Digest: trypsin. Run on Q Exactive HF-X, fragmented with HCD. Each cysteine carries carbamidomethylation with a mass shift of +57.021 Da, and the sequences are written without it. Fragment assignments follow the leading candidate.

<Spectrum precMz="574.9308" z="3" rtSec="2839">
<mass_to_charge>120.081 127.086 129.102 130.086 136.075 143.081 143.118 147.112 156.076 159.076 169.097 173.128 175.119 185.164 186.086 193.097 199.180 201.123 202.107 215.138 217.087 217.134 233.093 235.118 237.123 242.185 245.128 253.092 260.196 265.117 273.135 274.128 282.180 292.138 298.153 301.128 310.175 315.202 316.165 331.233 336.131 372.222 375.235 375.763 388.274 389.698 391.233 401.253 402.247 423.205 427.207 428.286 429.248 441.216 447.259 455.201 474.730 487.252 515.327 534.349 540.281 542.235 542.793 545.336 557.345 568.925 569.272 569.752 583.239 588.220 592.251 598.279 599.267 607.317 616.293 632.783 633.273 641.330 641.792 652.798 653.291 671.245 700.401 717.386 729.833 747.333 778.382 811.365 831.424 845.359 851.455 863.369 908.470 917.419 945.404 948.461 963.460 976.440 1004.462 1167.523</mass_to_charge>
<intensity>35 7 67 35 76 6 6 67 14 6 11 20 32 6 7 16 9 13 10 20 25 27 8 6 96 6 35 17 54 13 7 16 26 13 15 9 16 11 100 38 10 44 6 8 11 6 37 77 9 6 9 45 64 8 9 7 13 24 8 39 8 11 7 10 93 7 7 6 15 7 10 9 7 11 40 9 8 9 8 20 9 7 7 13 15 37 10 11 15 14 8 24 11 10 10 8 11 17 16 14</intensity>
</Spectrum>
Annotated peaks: y1-H2O (129.10) | y1-NH3 (130.09) | immonium Y (136.08) | y1 (147.11) | y2-NH3 (201.12) | a2 (237.12) | b2 (265.12) | internal GPH (292.14) | y3 (315.20) | y4 (372.22) | internal YGPH (455.20) | y5 (487.25) | internal PHYSG (542.24) | p-H2O+++ (568.93) | y6-H2O (598.28) | y6-NH3 (599.27) | y6 (616.29) | y12++ (652.80) | y14++ (729.83) | y7 (747.33) | y15++ (811.37) | b8-H2O (845.36) | b8 (863.37) | b9 (976.44) | y10 (1004.46) | y11 (1167.52)
Ranked matches:
#1 TYGPHYSGIMEN[Deamidated]GPAK: 99%
Chemical formula: C76H111N19O25S | Calculated monoisotopic mass: 1721.7719 Da | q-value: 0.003